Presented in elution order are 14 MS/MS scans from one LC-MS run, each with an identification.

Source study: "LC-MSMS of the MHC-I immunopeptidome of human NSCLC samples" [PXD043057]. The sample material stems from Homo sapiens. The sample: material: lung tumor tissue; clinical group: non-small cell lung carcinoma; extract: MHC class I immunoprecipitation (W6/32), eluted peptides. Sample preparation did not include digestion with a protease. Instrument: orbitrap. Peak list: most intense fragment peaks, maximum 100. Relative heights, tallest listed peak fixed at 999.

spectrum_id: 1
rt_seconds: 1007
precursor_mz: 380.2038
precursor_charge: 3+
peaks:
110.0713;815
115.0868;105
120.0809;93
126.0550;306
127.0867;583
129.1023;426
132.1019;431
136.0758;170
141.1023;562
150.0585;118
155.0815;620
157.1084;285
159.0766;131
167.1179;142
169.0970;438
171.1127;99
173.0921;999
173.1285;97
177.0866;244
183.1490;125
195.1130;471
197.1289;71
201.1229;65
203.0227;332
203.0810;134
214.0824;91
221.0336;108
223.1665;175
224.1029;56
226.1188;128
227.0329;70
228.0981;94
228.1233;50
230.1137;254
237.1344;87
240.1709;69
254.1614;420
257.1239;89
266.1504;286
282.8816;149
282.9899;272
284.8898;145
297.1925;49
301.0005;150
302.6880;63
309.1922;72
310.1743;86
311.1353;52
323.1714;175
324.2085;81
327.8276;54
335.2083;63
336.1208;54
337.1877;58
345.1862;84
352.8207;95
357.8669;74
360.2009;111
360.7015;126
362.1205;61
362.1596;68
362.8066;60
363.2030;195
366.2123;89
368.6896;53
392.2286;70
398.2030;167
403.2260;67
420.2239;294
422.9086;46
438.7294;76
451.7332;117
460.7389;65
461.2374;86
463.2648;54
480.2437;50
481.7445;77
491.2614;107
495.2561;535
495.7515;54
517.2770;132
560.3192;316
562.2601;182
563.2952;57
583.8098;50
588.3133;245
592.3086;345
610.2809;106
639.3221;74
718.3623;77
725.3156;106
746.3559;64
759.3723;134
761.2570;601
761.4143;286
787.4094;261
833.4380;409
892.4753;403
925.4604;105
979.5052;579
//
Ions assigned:
132.10 → y1
254.16 → b2
302.69 → b5 2+
360.20 → b6 2+
833.44 → b7
460.74 → b8 2+
201.12 → y2-H2O
237.13 → b2-NH3
451.73 → b8-H2O 2+
Top candidate: RPPPRDNSSL
How sure: probable
Molecular formula: C47H79N17O16; Monoisotopic mass: 1137.5891 Da; Intensity explained: 9%; Cleavages seen: 6 of 9

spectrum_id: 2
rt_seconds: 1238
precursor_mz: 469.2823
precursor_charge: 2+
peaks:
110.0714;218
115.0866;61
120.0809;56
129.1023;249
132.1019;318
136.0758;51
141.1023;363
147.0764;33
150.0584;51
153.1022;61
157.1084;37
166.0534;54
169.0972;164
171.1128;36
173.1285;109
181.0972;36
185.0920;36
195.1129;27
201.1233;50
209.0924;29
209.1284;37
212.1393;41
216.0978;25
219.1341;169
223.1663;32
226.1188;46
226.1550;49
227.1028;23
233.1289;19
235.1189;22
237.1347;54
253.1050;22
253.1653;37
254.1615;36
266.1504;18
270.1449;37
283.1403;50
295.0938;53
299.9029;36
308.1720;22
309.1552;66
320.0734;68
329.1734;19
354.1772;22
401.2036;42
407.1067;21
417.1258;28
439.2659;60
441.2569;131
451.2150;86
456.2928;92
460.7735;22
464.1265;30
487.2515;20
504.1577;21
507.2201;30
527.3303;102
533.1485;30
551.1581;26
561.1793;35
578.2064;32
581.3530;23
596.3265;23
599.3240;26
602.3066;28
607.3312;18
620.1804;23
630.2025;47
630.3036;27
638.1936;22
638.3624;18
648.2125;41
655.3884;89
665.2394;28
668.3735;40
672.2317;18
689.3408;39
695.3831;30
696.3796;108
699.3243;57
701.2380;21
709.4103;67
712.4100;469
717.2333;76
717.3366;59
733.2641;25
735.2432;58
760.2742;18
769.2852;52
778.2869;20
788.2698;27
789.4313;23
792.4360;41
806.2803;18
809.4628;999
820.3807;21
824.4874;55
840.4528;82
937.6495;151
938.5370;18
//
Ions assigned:
132.10 → y1
456.29 → y4
527.33 → y5
655.39 → y6
712.41 → y7
809.46 → y8
226.16 → b2
439.27 → y4-NH3
638.36 → y6-NH3
695.38 → y7-NH3
792.44 → y8-NH3
209.13 → b2-NH3
266.15 → b3-NH3
233.13 → b5-NH3 2+
789.43 → b8-NH3
460.77 → p-NH3 2+
283.14 → internal PGQ
354.18 → internal PGQA
607.33 → internal PGQAPR
Top candidate: KPGQAPRAL
How sure: confident
Molecular formula: C41H72N14O11; Monoisotopic mass: 936.5505 Da; Intensity explained: 36%; Cleavages seen: 6 of 8

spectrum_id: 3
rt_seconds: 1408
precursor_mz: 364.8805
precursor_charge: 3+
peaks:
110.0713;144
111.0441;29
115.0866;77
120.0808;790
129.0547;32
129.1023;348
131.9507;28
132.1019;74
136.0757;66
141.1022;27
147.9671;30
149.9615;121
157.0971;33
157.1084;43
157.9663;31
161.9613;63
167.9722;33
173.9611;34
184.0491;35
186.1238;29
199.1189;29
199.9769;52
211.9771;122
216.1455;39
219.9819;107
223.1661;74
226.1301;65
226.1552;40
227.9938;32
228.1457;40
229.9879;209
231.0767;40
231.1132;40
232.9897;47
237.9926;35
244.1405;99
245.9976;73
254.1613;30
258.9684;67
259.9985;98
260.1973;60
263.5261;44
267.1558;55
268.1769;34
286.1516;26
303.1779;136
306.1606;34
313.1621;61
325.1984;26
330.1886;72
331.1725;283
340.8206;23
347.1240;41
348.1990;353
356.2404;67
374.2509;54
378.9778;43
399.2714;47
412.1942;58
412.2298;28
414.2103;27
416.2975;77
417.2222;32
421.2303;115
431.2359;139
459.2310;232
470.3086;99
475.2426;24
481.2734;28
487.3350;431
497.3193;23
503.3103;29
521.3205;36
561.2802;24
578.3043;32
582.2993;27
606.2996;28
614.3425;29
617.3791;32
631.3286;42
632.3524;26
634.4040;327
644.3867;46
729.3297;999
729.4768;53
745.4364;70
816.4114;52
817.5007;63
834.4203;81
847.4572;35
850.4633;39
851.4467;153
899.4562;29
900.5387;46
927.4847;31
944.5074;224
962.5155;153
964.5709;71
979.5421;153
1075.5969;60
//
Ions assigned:
132.10 → y1
260.20 → y2
416.30 → y3
487.34 → y4
634.40 → y5
244.14 → b2
331.17 → b3
459.23 → b4
606.30 → b5
417.22 → b7 2+
481.27 → b8 2+
399.27 → y3-NH3
470.31 → y4-NH3
617.38 → y5-NH3
745.44 → y6-NH3
226.13 → b2-H2O
313.16 → b3-H2O
816.41 → b7-NH3
944.51 → b8-NH3
216.15 → a2
303.18 → a3
431.24 → a4
578.30 → a5
356.24 → internal ARK
503.31 → internal FARK
120.08 → Imm-F
Top candidate: RSSQFARKL
How sure: confident
Molecular formula: C47H81N17O13; Monoisotopic mass: 1091.6200 Da; Intensity explained: 39%; Cleavages seen: 7 of 8

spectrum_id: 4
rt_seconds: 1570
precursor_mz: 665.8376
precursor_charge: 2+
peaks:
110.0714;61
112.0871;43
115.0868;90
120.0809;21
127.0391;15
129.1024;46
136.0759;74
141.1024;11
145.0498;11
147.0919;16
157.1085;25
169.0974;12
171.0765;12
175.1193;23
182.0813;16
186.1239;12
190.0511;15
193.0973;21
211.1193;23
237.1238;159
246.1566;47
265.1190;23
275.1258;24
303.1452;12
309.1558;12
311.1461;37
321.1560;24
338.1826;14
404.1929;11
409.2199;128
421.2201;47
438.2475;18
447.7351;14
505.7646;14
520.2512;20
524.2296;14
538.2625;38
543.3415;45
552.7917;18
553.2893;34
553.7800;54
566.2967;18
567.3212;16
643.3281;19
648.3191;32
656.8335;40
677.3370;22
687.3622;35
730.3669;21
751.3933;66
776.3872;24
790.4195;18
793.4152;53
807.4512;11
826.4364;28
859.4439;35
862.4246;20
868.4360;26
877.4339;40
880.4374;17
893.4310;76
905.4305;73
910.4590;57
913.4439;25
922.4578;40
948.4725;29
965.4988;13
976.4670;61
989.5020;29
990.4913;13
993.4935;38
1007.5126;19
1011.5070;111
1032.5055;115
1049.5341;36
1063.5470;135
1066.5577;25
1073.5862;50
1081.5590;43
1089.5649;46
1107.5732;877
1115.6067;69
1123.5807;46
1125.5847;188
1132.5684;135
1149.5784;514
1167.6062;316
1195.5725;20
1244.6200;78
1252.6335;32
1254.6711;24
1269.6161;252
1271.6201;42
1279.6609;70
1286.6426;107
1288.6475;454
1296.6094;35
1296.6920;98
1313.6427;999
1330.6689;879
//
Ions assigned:
182.08 → y1
338.18 → y2
409.22 → y3
538.26 → y4
807.45 → y6
910.46 → y7
1066.56 → y8
265.12 → b2
421.22 → b3
524.23 → b4
793.42 → b6
922.46 → b7
993.49 → b8
321.16 → y2-NH3
520.25 → y4-H2O
677.34 → y5-NH3
790.42 → y6-NH3
893.43 → y7-NH3
1049.53 → y8-NH3
404.19 → b3-NH3
776.39 → b6-NH3
905.43 → b7-NH3
976.47 → b8-NH3
1132.57 → b9-NH3
566.30 → b9-H2O 2+
237.12 → a2
965.50 → a8
656.83 → p-H2O 2+
1330.67 → p
112.09 → Imm-R-NH3
136.08 → Imm-Y
Top candidate: TYRCIREARY
How sure: confident
Molecular formula: C57H91N19O16S; Monoisotopic mass: 1329.6612 Da; Intensity explained: 27%; Cleavages seen: 7 of 9

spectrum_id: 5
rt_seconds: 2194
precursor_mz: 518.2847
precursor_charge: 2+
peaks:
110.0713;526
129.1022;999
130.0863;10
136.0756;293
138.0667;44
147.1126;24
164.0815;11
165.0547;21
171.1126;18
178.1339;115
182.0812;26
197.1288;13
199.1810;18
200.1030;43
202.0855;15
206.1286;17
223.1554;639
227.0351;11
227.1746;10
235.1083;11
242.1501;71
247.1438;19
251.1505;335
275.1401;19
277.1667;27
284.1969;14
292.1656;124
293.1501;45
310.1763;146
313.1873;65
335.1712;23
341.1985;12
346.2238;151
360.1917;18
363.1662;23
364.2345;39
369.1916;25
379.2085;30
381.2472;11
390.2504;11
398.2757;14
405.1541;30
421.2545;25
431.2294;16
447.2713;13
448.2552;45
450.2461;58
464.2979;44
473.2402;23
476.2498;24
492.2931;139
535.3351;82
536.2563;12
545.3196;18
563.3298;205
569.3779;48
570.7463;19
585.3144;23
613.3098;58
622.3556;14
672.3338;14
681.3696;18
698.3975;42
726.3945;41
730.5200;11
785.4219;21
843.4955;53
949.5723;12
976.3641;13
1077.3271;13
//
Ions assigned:
182.08 → y1
310.18 → y2
473.24 → y3
672.33 → y6
785.42 → y7
251.15 → b2
364.23 → b3
421.25 → b4
492.29 → b5
563.33 → b6
726.39 → b7
292.17 → y2-H2O
293.15 → y2-NH3
346.22 → b3-H2O
545.32 → b6-H2O
223.16 → a2
464.30 → a5
535.34 → a6
698.40 → a7
171.11 → internal LG
199.18 → internal IL-CO
200.10 → internal GAA
227.17 → internal IL
235.11 → internal AY
242.15 → internal LGA
284.20 → internal ILG
313.19 → internal LGAA
363.17 → internal GAAY
110.07 → Imm-H
136.08 → Imm-Y
Top candidate: HILGAAYKY
How sure: confident
Molecular formula: C50H74N12O12; Monoisotopic mass: 1034.5549 Da; Intensity explained: 62%; Cleavages seen: 7 of 8

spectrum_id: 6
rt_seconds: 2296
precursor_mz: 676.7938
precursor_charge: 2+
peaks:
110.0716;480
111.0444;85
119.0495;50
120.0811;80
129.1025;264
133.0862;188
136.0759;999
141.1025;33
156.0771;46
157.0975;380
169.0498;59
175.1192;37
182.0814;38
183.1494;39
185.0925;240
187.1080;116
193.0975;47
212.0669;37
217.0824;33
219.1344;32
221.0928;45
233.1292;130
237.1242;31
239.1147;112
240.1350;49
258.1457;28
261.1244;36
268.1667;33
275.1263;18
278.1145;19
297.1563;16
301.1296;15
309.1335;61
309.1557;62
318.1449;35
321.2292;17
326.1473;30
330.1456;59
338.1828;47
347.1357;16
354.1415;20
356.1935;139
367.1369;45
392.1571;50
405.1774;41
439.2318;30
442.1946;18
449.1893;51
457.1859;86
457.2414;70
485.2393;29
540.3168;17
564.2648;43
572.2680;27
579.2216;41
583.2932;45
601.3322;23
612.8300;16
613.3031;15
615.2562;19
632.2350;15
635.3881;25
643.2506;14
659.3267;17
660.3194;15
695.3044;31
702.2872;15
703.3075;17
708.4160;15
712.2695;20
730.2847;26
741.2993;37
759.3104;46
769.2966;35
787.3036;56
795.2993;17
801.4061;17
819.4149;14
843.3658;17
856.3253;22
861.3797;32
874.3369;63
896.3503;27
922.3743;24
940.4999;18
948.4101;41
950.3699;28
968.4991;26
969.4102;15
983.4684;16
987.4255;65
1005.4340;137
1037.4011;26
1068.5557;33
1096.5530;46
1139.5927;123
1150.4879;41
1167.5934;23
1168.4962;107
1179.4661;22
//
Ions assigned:
219.13 → y2
356.19 → y3
457.24 → y4
572.27 → y5
703.31 → y6
861.38 → y8
948.41 → y9
1005.43 → y10
1168.50 → y11
185.09 → b2
405.18 → b4
896.35 → b9
338.18 → y3-H2O
439.23 → y4-H2O
843.37 → y8-H2O
987.43 → y10-H2O
1150.49 → y11-H2O
330.15 → b3-H2O
157.10 → a2
193.10 → internal YG-CO
217.08 → internal DT
221.09 → internal YG
233.13 → internal PY-CO
239.11 → internal TH
261.12 → internal PY
318.14 → internal PYG
326.15 → internal THS
354.14 → internal DTH
110.07 → Imm-H
136.08 → Imm-Y
Top candidate: SPYGSGTMDTHSL
How sure: confident
Molecular formula: C56H85N15O22S; Monoisotopic mass: 1351.5714 Da; Intensity explained: 55%; Cleavages seen: 9 of 12

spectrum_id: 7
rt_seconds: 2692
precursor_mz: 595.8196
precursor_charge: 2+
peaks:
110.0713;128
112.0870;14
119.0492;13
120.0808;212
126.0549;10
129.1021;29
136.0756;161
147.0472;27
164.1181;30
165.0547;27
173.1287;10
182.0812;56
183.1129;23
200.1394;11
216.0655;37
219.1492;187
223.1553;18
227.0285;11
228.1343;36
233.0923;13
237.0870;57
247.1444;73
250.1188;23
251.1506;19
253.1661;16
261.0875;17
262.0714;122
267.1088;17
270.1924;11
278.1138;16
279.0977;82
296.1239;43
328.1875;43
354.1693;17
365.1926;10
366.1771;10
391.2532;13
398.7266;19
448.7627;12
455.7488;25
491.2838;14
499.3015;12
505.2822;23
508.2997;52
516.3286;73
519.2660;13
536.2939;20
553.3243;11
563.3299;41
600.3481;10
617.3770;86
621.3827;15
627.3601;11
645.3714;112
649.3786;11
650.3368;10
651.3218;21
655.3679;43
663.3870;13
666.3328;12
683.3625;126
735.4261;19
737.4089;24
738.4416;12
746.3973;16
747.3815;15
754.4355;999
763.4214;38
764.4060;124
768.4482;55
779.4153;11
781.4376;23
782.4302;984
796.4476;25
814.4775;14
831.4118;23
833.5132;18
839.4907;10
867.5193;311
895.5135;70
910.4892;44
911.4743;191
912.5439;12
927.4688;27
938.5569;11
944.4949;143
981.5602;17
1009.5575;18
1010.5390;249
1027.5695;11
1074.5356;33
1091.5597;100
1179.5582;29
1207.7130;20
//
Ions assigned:
182.08 → y1
296.12 → y2
831.41 → y6
944.49 → y7
1091.56 → y8
247.14 → b2
516.33 → b4
645.37 → b5
782.43 → b6
895.51 → b7
1009.56 → b8
505.28 → b8 2+
278.11 → y2-H2O
279.10 → y2-NH3
927.47 → y7-NH3
1074.54 → y8-NH3
499.30 → b4-NH3
627.36 → b5-H2O
219.15 → a2
617.38 → a5
754.44 → a6
867.52 → a7
981.56 → a8
200.14 → internal LN-CO
223.16 → internal HL-CO
228.13 → internal LN
251.15 → internal HL
267.11 → internal EH
270.19 → internal LR
365.19 → internal HLN
536.29 → internal LREH
110.07 → Imm-H
112.09 → Imm-R-NH3
120.08 → Imm-F
136.08 → Imm-Y
Top candidate: VFLREHLNY
How sure: confident
Molecular formula: C56H83N15O14; Monoisotopic mass: 1189.6244 Da; Intensity explained: 68%; Cleavages seen: 8 of 8

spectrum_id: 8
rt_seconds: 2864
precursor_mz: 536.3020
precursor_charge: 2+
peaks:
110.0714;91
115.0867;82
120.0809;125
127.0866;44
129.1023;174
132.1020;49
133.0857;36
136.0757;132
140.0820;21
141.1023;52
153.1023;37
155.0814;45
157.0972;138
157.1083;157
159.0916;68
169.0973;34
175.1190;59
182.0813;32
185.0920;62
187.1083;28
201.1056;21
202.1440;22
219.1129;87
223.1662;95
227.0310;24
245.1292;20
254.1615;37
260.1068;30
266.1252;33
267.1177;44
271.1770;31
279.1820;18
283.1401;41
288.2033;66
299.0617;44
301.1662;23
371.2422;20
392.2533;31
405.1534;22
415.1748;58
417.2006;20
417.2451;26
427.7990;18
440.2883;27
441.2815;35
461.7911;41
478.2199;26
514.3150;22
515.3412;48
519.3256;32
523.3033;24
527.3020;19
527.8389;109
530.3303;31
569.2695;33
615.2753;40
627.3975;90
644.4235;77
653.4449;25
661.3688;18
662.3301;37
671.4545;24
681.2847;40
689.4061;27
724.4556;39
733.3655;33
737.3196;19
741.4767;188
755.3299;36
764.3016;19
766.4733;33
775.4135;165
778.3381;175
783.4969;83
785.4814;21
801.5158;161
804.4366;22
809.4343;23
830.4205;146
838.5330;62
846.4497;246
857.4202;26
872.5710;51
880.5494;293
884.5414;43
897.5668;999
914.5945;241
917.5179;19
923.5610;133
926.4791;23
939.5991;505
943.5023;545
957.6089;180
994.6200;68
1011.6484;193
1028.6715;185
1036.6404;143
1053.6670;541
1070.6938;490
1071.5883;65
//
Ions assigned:
132.10 → y1
288.20 → y2
417.25 → y3
530.33 → y4
661.37 → y5
775.41 → y6
846.45 → y7
943.50 → y8
271.18 → y2-NH3
926.48 → y8-NH3
279.18 → b3-H2O
527.30 → p-H2O 2+
Top candidate: KPANMLERL
How sure: probable
Molecular formula: C46H82N14O13S; Monoisotopic mass: 1070.5906 Da; Intensity explained: 13%; Cleavages seen: 8 of 8

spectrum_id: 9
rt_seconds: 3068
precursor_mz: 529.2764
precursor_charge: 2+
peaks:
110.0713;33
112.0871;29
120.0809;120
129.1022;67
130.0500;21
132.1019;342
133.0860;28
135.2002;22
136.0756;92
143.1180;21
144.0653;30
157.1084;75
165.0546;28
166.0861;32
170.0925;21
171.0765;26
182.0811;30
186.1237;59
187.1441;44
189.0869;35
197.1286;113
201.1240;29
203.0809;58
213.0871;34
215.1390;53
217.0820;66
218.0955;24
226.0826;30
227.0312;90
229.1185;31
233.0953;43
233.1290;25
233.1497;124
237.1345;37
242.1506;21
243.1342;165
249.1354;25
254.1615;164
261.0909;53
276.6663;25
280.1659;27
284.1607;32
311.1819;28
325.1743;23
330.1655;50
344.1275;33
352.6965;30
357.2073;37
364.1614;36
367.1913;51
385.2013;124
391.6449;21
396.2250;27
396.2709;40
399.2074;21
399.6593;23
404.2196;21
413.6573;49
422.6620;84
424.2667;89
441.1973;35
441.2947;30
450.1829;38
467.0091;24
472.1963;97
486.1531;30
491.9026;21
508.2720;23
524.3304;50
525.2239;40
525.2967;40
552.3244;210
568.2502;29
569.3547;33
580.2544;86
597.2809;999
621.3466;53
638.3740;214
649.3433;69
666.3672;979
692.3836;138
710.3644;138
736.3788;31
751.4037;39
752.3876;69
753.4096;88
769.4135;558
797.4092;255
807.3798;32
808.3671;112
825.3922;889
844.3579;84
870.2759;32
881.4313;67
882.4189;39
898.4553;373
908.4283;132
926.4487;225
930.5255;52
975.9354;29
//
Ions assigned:
132.10 → y1
254.16 → b2
311.18 → b3
424.27 → b4
552.32 → b5
276.67 → b5 2+
666.37 → b6
797.41 → b7
399.21 → b7 2+
926.45 → b8
243.13 → y2-H2O
237.13 → b2-NH3
649.34 → b6-NH3
325.17 → b6-NH3 2+
396.27 → a4
524.33 → a5
638.37 → a6
769.41 → a7
898.46 → a8
396.23 → internal PGLQ
112.09 → Imm-R-NH3
Top candidate: RPGLQNMEL
How sure: confident
Molecular formula: C44H76N14O14S; Monoisotopic mass: 1056.5386 Da; Intensity explained: 40%; Cleavages seen: 7 of 8
Further peaks fit a co-eluting peptide: RPMPDIDTL, 2+, precursor 529.27. Ions: y2 233.15, b3 385.20, b5 597.28, b6 710.36, b7 825.39

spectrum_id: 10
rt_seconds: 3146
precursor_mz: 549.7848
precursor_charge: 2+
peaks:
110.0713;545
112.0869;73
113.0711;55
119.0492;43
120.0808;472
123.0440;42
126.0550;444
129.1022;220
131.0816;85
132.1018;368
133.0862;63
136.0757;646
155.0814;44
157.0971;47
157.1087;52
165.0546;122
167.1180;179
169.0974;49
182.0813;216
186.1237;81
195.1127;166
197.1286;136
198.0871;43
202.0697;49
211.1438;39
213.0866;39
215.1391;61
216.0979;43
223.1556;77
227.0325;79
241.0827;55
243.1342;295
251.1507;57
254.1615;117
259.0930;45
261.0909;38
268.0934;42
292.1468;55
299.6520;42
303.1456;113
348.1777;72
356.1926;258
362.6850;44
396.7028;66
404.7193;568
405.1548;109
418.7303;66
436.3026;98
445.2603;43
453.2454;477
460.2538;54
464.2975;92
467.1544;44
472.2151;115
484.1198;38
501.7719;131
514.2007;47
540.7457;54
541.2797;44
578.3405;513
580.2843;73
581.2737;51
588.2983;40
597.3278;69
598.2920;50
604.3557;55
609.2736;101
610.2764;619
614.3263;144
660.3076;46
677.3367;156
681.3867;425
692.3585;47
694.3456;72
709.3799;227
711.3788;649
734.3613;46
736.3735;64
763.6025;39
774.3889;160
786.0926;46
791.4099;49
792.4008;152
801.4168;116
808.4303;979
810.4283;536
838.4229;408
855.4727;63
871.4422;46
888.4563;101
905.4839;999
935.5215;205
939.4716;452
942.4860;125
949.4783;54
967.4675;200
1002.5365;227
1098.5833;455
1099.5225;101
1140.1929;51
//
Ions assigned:
132.10 → y1
254.16 → b2
464.30 → b4
578.34 → b5
709.38 → b6
838.42 → b7
967.47 → b8
243.13 → y2-H2O
692.36 → b6-NH3
436.30 → a4
681.39 → a6
810.43 → a7
939.47 → a8
112.09 → Imm-R-NH3
Top candidate: RPPINMEEL
How sure: probable
Molecular formula: C47H79N13O15S; Monoisotopic mass: 1097.5539 Da; Intensity explained: 23%; Cleavages seen: 6 of 8

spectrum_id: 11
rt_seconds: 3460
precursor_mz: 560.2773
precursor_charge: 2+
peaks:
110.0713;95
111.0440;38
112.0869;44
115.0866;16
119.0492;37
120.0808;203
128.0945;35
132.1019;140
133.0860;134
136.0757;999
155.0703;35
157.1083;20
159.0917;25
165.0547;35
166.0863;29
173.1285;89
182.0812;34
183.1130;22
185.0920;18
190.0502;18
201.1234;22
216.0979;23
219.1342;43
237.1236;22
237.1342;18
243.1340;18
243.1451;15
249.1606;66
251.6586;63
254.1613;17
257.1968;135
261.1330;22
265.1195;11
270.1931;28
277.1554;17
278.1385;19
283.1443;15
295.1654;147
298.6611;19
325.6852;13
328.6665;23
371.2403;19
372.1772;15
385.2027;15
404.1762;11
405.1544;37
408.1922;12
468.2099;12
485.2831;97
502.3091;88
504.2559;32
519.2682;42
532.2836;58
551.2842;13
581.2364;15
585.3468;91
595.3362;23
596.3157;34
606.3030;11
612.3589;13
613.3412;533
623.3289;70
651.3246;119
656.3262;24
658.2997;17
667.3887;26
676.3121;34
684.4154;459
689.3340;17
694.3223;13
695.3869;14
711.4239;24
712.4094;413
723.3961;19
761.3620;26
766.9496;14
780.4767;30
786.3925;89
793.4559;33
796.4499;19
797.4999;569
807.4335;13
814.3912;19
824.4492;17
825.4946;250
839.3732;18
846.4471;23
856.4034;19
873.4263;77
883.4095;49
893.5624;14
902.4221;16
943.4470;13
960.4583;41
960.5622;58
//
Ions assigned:
132.10 → y1
219.13 → y2
254.16 → b2
504.26 → b4
651.32 → b5
814.39 → b6
201.12 → y2-H2O
237.13 → b2-NH3
883.41 → b7-H2O
623.33 → a5
786.39 → a6
112.09 → Imm-R-NH3
120.08 → Imm-F
136.08 → Imm-Y
Top candidate: RPYSFYSSL
How sure: confident
Molecular formula: C53H74N12O15; Monoisotopic mass: 1118.5397 Da; Intensity explained: 28%; Cleavages seen: 6 of 8
Further peaks fit a co-eluting peptide: RITNQVIYL, 2+, precursor 560.33. Ions: b2 270.19, y2 295.17, b3 371.24, b4 485.28, b5 613.34, b6 712.41, b7 825.49

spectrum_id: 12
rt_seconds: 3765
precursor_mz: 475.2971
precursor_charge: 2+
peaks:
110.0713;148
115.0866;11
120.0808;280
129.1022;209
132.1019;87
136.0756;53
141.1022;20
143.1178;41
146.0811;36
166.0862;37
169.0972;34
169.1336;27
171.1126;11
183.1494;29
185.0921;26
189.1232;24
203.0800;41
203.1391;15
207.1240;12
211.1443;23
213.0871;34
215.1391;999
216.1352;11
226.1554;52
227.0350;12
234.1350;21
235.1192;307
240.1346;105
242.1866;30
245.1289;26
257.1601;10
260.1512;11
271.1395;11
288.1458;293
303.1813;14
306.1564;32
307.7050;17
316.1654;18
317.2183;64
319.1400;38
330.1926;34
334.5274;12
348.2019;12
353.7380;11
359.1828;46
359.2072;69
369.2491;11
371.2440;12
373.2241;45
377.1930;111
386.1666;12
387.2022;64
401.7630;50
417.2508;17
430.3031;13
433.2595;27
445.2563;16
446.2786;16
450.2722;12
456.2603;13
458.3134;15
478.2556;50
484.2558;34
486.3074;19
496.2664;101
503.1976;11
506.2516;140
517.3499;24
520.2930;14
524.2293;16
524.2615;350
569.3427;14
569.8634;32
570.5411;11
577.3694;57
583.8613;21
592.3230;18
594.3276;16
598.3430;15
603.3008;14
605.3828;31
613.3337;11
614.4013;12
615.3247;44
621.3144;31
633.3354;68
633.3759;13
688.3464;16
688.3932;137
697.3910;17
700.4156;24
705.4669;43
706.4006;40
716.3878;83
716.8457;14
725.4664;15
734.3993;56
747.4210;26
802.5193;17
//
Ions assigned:
132.10 → y1
189.12 → y2
317.22 → y3
430.30 → y4
577.37 → y5
705.47 → y6
802.52 → y7
401.76 → y7 2+
245.13 → b2
373.22 → b3
520.29 → b4
633.38 → b5
171.11 → y2-H2O
605.38 → a5
120.08 → Imm-F
Top candidate: FPKFLKGL
How sure: probable
Molecular formula: C49H76N10O9; Monoisotopic mass: 948.5797 Da; Intensity explained: 14%; Cleavages seen: 7 of 7
Further peaks fit a co-eluting peptide: HPAAFPLPV, 2+, precursor 474.77. Ions: y2 215.14, b2 235.12, b3 306.16, b4 377.19, b5 524.26, b6 621.31, b7 734.40

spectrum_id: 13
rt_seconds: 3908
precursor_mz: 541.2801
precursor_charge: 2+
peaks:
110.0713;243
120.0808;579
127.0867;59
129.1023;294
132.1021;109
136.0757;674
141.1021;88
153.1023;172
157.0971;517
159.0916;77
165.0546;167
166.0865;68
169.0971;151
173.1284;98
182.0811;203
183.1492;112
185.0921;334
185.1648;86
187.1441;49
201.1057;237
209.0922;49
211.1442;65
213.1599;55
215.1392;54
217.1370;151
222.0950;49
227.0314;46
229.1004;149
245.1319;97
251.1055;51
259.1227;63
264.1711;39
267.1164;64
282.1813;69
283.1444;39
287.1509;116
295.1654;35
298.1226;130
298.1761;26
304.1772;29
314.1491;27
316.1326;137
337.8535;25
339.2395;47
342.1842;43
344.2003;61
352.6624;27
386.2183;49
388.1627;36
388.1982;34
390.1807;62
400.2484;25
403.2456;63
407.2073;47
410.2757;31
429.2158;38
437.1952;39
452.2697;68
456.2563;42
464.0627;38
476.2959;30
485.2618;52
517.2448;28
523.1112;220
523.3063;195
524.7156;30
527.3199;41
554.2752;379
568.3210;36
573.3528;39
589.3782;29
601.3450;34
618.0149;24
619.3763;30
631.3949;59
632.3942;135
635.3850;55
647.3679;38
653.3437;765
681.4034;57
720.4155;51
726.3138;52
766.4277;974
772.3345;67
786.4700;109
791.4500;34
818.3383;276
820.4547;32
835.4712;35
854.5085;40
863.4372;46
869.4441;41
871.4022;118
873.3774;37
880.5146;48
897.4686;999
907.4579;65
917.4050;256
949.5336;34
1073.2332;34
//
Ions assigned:
251.11 → y2
407.21 → y3
554.28 → y4
653.34 → y5
766.43 → y6
897.47 → y7
185.09 → b2
316.13 → b3
429.22 → b4
390.18 → y3-NH3
298.12 → b3-H2O
157.10 → a2
185.16 → internal LV-CO
201.11 → internal PM-CO
213.16 → internal LV
217.14 → internal ML-CO
229.10 → internal PM
245.13 → internal ML
304.18 → internal FR
342.18 → internal PML
344.20 → internal MLV
403.25 → internal VFR
120.08 → Imm-F
Top candidate: SPMLVFRTM
How sure: confident
Molecular formula: C48H80N12O12S2; Monoisotopic mass: 1080.5460 Da; Intensity explained: 49%; Cleavages seen: 6 of 8

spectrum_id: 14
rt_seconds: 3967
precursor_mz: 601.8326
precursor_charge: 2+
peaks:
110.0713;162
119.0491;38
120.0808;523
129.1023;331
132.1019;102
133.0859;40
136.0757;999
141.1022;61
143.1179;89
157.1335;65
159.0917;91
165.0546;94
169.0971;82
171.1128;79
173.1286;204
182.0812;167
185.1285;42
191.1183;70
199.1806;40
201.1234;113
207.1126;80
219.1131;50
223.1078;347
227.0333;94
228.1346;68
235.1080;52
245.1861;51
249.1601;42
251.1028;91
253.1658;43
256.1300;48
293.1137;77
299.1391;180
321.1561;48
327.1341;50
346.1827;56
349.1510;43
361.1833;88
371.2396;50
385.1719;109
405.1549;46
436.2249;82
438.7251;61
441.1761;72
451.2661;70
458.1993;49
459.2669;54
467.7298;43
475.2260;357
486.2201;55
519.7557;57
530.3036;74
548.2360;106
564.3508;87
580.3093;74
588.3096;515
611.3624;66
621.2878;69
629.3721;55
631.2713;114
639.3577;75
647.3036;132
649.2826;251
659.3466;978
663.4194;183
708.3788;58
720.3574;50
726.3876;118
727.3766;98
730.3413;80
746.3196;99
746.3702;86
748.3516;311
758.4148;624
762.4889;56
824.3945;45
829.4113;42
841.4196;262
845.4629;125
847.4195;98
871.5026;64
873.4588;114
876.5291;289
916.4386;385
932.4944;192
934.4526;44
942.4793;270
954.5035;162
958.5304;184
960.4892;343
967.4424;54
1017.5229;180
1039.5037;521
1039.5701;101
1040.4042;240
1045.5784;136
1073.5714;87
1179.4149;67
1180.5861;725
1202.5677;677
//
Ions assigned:
182.08 → y1
451.27 → y3
564.35 → y4
663.42 → y5
762.49 → y6
876.53 → y7
327.13 → b2
441.18 → b3
321.16 → y2-NH3
299.14 → a2
136.08 → Imm-Y
Top candidate: YYNVVLLRY
How sure: probable
Molecular formula: C59H87N13O14; Monoisotopic mass: 1201.6495 Da; Intensity explained: 14%; Cleavages seen: 6 of 8